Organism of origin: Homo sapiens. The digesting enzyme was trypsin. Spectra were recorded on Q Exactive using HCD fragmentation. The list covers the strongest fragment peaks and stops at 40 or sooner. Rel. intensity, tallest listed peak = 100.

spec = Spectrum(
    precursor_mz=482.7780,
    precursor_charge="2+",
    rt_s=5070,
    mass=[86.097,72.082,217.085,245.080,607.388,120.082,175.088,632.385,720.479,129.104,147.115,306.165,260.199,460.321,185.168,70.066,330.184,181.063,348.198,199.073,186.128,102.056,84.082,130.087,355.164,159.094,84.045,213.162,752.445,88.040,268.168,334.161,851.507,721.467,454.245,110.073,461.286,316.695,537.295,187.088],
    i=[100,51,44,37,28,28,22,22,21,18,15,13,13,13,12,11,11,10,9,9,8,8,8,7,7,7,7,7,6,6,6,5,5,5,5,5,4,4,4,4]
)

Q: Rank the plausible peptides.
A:
1. DEIFSILK (confidence 99%)

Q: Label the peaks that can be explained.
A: 147.115 [y1 +K], 260.199 [y2 +L], 460.321 [y4 +SI], 607.388 [y5 +F], 720.479 [y6 +I], 245.080 [b2 +DE], 129.104 [y1-H2O], 130.087 [y1-NH3], 88.040 [a1], 217.085 [a2], 330.184 [internal IFS-H2O], 348.198 [internal IFS], 84.045 [E-H2O immonium], 84.082 [K-NH3 immonium], 86.097 [L/I immonium], 102.056 [E immonium], 120.082 [F immonium]

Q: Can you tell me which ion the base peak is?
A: It is L/I immonium at m/z 86.097: the immonium ion of leucine or isoleucine.

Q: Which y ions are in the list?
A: y1, y2, y4, y5 and y6.

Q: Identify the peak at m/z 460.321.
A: The peak at m/z 460.321 is the ion y4, which here means the last 4 residues (SILK), charge 1+.